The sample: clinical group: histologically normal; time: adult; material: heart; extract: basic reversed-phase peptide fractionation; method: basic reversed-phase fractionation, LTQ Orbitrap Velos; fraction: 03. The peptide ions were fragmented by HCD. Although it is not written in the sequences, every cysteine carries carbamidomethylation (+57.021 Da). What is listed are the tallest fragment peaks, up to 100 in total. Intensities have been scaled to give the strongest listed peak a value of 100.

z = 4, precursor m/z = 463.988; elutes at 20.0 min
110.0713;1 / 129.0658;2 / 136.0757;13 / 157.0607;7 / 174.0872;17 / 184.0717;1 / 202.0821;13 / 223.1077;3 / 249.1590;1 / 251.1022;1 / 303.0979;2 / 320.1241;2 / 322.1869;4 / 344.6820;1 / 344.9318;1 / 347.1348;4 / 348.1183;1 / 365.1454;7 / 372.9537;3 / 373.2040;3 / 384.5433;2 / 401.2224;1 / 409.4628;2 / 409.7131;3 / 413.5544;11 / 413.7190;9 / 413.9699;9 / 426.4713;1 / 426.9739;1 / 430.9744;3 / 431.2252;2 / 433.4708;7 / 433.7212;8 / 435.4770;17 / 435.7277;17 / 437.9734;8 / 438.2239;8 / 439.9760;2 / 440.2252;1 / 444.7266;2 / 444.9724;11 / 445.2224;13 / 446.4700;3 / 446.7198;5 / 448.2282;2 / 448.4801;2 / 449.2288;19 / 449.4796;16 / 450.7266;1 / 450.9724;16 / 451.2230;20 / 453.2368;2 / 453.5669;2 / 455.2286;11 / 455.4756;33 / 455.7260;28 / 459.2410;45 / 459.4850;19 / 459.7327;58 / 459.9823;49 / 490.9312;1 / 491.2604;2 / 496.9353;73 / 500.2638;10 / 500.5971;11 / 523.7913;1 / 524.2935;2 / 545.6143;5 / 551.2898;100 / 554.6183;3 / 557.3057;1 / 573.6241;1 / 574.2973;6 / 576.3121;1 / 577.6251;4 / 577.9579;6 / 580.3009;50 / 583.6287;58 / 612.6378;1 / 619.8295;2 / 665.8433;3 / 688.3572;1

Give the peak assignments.
y2 (322.1869); y6++ (401.2224); y9++ (576.3121); y9+++ (384.5433); y10++ (619.8295); y10+++ (413.5544); y11++ (688.3572); y11+++ (459.2410); y12+++ (496.9353); y12++++ (372.9537); y13+++ (551.2898); y13++++ (413.7190); y14+++ (580.3009); y14++++ (435.4770); b2 (202.0821); b3 (365.1454); b2-H2O (184.0717); b3-H2O (347.1348); b3-NH3 (348.1183); a2 (174.0872); precursor-H2O++++ (459.4850); precursor-NH3++++ (459.7327); internal SY-CO (223.1077); internal SY (251.1022); internal SGHR (438.2239); imm. H (110.0713); imm. Y (136.0757); y12++++ iso1 (373.2040); y13++++ iso1 (413.9699); y14++++ iso1 (435.7277); precursor-NH3++++ iso1 (459.9823)

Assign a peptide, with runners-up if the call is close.
NSYLHSGHRPRPEFR (99%)